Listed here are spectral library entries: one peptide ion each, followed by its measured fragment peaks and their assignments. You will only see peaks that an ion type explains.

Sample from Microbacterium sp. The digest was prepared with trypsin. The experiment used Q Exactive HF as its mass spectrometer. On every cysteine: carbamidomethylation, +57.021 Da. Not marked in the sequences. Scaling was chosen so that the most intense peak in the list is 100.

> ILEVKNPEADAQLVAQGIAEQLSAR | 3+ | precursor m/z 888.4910
185.1647 10 int. LV-CO
199.1806 47 a2
200.1029 11 int. AQ
213.1592 9 int. LV
227.1753 53 b2
246.1572 11 y2
315.1297 10 int. DAQ
333.1875 16 y3
356.2215 21 b3
574.3314 25 y5
703.3737 23 y6
774.4150 59 y7
944.5134 100 y9
994.5547 11 b9
1072.5842 51 y10
1143.6160 86 y11
1242.6851 21 y12
1243.6815 26 y12 M+1
1308.6693 15 b12
Match confidence: good, 90%

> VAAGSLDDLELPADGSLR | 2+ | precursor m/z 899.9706
143.1180 14 a2
171.1128 27 b2
175.1195 12 y1
216.0977 3 int. AGS
240.1348 4 int. GSL-H2O
242.1511 4 b3
258.1451 3 int. GSL
288.2033 4 y2
368.1943 5 b5-H2O
386.1979 3 b5
432.2563 27 y4
547.2822 3 y5
715.3738 100 y7
828.4571 44 y8
957.4985 39 y9
1070.5791 18 y10
1185.6093 19 y11
1300.6444 38 y12
1413.7194 15 y13
1500.7397 4 y14
1557.7656 10 y15
Match confidence: good, 90%

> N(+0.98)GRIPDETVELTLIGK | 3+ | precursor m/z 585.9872
129.1026 63 y1-H2O
130.0864 20 y1-NH3
147.1131 28 y1
204.1338 100 y2
317.2193 75 y3
329.1552 23 b3
342.1323 18 int. PDE
442.2418 20 b4
644.4330 23 y6
654.3226 56 b6
773.4797 88 y7
783.3652 68 b7
866.4032 69 b8-H2O
872.5432 21 y8
884.4139 63 b8
Match confidence: firm, 98%